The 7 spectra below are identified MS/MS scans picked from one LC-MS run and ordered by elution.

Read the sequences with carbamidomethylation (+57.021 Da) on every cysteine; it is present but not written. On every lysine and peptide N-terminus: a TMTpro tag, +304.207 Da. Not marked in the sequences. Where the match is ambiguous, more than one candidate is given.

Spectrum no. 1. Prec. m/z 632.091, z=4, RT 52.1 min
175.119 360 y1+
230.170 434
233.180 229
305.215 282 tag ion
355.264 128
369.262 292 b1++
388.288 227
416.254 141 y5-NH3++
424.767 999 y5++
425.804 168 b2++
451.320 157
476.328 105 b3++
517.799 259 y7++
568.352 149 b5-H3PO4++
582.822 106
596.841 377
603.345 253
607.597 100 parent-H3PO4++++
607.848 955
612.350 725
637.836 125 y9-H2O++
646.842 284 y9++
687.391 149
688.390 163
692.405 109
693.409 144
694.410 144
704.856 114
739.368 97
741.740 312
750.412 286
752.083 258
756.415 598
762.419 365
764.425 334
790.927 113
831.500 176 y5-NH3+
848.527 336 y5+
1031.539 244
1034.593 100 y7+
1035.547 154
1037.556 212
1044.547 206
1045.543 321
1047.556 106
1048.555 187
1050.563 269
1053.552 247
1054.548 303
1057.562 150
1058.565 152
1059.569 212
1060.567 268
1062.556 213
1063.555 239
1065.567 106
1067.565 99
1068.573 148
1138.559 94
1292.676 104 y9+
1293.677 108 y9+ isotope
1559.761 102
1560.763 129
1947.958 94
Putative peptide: KLTS(+79.97)DEEGEPSGKR
Estimated confidence: 0.95
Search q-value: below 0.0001
Precursor neutral mass: 2524.335 Da
Stretches of unproven order: S4-D5, G8-E9, P10-K13

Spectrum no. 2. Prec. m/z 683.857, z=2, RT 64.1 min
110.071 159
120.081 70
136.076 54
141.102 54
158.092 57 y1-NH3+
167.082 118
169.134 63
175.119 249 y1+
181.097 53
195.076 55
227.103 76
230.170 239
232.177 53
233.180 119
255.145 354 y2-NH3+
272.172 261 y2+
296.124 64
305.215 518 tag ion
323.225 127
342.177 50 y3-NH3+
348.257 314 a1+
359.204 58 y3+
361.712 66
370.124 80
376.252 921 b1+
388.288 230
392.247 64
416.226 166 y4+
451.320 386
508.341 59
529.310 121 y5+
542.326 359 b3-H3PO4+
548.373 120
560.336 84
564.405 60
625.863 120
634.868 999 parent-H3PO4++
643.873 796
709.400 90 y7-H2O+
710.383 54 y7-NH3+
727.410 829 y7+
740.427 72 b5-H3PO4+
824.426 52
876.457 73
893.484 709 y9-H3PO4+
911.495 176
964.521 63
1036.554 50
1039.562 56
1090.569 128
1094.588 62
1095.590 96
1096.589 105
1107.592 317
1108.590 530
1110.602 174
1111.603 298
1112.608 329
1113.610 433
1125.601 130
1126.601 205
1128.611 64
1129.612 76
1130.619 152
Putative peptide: APS(+79.97)PTLGSPR
Estimated confidence: 0.99
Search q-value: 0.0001
Precursor neutral mass: 1365.699 Da
Stretches of unproven order: P2-S3, P4-T5

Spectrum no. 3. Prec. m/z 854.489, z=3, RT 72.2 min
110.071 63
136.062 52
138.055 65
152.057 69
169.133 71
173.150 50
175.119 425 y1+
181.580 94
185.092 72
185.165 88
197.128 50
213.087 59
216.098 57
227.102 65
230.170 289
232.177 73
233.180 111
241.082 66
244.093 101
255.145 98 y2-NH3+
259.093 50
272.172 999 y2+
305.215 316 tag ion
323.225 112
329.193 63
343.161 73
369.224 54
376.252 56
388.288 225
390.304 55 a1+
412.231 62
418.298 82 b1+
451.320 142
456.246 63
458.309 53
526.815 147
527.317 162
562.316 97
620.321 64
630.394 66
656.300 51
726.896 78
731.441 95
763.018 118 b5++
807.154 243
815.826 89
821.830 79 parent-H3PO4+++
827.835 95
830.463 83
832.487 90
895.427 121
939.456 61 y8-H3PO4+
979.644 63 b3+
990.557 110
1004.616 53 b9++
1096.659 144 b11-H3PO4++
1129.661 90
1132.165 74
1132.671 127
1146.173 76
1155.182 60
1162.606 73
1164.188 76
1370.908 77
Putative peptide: IKELKPEQETT(+79.97)PR
Estimated confidence: 0.90
Alternative assignments: IKELKPEQET(+79.97)TPR 0.05
The peaks do not settle the modification site.
Precursor neutral mass: 2560.445 Da
Stretches of unproven order: K2-E3, L4-K5, P6-E9, T10-T11

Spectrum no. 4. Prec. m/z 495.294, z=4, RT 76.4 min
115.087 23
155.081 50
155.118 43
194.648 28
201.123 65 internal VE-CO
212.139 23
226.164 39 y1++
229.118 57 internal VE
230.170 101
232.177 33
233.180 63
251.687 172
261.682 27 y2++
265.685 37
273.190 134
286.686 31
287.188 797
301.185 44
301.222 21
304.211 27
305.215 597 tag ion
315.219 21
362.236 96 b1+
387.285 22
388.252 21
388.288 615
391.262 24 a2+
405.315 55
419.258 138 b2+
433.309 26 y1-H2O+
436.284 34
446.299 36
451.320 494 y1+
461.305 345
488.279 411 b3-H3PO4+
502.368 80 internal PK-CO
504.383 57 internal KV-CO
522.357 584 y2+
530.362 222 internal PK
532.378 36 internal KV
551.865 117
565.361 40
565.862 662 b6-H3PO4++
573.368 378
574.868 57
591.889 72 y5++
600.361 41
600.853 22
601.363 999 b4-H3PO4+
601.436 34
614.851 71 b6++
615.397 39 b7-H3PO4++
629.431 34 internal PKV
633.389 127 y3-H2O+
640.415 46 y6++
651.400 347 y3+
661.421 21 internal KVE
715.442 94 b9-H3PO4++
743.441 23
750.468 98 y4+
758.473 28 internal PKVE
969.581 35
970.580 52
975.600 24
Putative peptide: GGS(+79.97)LPKVEAK
Estimated confidence: 0.99
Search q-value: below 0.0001
Precursor neutral mass: 1977.147 Da
Stretches of unproven order: S3-L4

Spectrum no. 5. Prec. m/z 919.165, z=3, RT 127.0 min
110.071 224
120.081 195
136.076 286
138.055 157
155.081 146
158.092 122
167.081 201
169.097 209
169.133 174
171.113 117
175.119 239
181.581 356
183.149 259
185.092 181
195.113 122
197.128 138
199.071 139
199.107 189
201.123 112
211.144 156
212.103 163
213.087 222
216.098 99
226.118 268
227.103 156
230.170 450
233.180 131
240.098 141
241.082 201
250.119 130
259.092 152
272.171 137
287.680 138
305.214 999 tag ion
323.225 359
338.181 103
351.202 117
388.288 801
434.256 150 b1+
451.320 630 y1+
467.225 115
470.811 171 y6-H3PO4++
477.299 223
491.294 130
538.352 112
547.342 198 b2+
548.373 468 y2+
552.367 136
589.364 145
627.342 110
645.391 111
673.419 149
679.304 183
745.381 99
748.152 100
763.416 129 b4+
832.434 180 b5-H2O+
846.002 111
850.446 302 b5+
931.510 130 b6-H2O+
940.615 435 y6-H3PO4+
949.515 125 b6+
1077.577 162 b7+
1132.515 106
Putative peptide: ELSESVQQQSTPVPLIS(+79.97)PK
Estimated confidence: 0.99
Precursor neutral mass: 2754.473 Da
Stretches of unproven order: S3-E4, Q8-S17

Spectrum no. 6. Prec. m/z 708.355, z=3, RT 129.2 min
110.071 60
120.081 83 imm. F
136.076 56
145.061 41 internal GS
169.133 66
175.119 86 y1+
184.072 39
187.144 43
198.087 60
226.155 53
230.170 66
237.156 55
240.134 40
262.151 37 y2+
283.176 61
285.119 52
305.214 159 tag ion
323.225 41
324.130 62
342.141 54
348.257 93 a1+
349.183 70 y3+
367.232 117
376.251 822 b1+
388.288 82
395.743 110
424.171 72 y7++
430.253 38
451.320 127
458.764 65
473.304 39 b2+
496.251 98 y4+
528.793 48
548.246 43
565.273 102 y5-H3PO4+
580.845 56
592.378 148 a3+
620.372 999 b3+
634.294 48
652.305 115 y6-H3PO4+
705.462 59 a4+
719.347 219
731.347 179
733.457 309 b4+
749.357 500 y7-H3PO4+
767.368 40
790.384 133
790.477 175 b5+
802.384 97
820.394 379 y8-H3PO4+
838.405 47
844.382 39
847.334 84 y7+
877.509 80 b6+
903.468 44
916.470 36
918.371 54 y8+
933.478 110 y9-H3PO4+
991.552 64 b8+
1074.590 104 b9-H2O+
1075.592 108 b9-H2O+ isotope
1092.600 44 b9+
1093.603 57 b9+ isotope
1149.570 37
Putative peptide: APFLGSGGTIAPSS(+79.97)FSSR
Estimated confidence: 0.85
Alternative assignments: APFLGSGGTIAPS(+79.97)SFSSR 0.10
The peaks do not settle the modification site.
Precursor neutral mass: 2122.043 Da
Stretches of unproven order: P12-S14

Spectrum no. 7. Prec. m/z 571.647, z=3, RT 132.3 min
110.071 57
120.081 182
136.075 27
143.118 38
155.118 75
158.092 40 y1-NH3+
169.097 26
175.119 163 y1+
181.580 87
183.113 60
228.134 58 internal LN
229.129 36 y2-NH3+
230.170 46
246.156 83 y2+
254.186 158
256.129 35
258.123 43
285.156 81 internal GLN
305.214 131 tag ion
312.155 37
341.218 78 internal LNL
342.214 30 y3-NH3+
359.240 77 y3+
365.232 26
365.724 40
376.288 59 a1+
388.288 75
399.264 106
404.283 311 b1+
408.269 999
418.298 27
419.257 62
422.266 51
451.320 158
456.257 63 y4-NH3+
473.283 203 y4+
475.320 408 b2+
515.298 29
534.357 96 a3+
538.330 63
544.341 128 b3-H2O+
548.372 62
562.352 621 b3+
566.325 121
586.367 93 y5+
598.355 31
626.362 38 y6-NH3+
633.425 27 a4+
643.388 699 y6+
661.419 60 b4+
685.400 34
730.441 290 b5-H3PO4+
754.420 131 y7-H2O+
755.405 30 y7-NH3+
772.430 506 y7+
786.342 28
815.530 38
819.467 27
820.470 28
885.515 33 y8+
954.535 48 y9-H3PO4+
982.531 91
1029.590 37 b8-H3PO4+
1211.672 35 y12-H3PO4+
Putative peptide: VASVS(+79.97)LEGLNLAR
Estimated confidence: 0.99
Precursor neutral mass: 1711.919 Da
Stretches of unproven order: none

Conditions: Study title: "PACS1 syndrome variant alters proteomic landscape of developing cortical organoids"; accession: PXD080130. The specimen is from Homo sapiens. Sample details: material: cortical organoids. Proteins were cut into peptides with trypsin. Peptides were fragmented with HCD and the spectra were recorded on Orbitrap Fusion Lumos.